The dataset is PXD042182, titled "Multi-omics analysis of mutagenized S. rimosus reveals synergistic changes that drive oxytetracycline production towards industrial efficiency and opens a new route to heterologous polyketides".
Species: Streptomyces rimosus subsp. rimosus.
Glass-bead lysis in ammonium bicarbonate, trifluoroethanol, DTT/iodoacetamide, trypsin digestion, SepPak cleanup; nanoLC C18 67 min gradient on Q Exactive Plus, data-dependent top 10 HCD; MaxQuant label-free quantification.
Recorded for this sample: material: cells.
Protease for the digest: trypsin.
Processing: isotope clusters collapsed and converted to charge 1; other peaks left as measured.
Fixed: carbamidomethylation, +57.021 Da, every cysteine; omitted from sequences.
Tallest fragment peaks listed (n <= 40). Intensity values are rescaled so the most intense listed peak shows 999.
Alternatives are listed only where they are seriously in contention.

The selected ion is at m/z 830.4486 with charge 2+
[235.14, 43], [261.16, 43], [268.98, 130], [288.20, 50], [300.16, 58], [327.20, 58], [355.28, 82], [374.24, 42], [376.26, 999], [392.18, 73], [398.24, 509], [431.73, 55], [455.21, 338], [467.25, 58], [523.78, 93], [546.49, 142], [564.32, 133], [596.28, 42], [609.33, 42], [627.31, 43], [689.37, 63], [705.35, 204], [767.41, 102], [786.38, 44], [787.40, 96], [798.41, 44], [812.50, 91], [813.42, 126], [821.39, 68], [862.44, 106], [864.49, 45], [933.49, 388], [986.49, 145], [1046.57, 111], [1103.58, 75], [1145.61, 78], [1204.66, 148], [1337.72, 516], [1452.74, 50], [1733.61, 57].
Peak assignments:
- 609.33: y5
- 864.49: y8
- 1204.66: y12
- 327.20: b3
Best candidate: IVNEPTAAALAYGLEK - 90%
PTMs: none
Formula: C75H122N18O24
Theoretical neutral mass: 1658.8879 Da
Precursor error: -3.2 ppm
Explained intensity: 5%
Cleavages seen: 4 of 15
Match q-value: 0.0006
Protein match: Chaperone protein DnaK (dnaK1, A0ABY3Z805)
Residues: 144-159